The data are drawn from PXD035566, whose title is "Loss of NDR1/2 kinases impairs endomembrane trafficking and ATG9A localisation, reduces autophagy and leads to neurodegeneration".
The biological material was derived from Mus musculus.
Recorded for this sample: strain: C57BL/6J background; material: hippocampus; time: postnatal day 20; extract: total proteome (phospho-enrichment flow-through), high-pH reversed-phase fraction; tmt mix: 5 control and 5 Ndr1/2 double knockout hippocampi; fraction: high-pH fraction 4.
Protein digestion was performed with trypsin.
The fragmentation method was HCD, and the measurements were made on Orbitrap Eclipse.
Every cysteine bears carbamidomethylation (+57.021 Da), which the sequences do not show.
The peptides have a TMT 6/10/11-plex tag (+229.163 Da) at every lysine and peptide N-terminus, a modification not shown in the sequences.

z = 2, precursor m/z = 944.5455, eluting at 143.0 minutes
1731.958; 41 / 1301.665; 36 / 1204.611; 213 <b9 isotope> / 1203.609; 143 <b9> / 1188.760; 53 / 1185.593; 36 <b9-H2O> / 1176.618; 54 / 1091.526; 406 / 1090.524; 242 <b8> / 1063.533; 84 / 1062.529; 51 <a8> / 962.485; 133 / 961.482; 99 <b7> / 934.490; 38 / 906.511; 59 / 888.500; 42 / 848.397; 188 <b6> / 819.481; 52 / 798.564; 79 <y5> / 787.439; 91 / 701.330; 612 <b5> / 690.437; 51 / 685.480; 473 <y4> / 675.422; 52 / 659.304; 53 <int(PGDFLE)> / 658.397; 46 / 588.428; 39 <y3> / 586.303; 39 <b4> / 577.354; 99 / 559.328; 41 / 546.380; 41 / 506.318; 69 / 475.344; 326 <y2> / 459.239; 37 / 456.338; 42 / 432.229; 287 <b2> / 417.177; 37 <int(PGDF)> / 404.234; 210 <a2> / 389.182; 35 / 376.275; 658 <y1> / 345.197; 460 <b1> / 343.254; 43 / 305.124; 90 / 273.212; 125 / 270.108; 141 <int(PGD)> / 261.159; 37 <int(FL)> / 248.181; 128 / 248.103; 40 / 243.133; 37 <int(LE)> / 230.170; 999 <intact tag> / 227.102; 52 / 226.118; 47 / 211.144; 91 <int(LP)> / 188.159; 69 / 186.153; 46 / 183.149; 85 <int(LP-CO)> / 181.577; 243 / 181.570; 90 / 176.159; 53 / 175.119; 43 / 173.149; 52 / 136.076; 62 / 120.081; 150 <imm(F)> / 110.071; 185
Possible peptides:
1) DSPGDFLELPIVK (0.99)
Formula: C82[13C]8H144N16[15N]2O25 | Theoretical neutral mass: 1887.0759 Da | Intensity explained: 66% | Bonds covered: 11 of 12 | Protein: Nuclear pore complex protein Nup98-Nup96 (Nup98, Q6PFD9) | Residues: 1254-1266 | Organism: Mus musculus | Precursor neutral mass: 1887.076 Da | Order not fixed by the main ion series: P3-G4